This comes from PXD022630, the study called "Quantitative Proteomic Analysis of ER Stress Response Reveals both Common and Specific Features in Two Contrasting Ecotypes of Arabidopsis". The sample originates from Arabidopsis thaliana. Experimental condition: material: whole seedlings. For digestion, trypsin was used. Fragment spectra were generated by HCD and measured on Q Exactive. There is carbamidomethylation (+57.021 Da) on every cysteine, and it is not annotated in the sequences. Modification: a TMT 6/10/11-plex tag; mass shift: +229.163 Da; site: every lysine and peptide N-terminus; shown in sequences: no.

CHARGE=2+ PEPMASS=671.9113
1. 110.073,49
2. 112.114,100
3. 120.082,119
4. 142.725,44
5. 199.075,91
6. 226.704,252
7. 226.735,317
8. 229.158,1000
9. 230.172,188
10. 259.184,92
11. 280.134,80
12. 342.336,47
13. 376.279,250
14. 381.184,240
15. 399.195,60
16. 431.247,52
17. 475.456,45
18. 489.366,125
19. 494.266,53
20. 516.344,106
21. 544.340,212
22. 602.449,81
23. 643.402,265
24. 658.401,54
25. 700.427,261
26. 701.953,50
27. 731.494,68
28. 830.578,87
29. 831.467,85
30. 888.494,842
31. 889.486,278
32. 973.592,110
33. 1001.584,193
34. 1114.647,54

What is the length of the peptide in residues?
11 amino acid residues.

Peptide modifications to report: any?
No, none.

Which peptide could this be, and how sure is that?
SNLVGMGIIPL
Probability correct: 0.99

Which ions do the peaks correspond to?
* 229.158 = y2
* 431.247 = b2
* 544.340 = b3
* 643.402 = b4
* 700.427 = b5
* 831.467 = b6
* 888.494 = b7
* 1001.584 = b8
* 1114.647 = b9
* 516.344 = a3
* 973.592 = a8
* 230.172 = whole tag
* 889.486 = b7 isotope